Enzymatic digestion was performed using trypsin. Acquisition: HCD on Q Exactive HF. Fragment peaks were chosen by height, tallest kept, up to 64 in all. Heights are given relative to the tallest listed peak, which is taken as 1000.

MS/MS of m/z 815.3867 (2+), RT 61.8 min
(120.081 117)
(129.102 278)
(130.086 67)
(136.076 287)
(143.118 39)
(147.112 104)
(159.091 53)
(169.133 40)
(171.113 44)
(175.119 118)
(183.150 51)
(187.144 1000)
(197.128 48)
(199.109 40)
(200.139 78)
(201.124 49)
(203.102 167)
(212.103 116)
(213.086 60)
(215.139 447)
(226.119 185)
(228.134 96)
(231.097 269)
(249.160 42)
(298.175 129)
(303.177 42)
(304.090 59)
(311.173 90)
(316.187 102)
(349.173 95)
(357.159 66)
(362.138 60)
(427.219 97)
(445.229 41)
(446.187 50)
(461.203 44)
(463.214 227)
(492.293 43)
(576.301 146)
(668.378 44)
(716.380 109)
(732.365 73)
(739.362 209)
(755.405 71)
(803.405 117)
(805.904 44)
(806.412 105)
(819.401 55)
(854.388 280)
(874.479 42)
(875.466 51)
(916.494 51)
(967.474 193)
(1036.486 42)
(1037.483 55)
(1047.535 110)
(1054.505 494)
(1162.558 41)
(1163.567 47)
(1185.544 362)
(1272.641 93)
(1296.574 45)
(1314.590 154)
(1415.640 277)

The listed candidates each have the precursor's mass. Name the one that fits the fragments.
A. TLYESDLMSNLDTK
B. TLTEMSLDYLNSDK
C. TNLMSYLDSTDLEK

Answer: B
Matched b and y fragment ions: 4 for A, 14 for B and 1 for C.

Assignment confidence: 0.99
What each peak is: 129.102 [y1-H2O]; 130.086 [y1-NH3]; 136.076 [imm(Y)]; 147.112 [y1]; 187.144 [a2]; 197.128 [b2-H2O]; 200.139 [int LN-CO]; 201.124 [int SL]; 203.102 [int TE-CO]; 213.086 [int TE-H2O]; 215.139 [b2]; 228.134 [int LN]; 231.097 [int TE]; 298.175 [b3-H2O]; 316.187 [b3]; 349.173 [y3]; 362.138 [int TEM]; 427.219 [b4-H2O]; 445.229 [b4]; 446.187 [y4-NH3]; 461.203 [int EMSL]; 463.214 [y4]; 576.301 [y5]; 739.362 [y6]; 854.388 [y7]; 967.474 [y8]; 1036.486 [y9-H2O]; 1037.483 [y9-NH3]; 1054.505 [y9]; 1185.544 [y10]; 1296.574 [y11-H2O]; 1314.590 [y11]; 1415.640 [y12]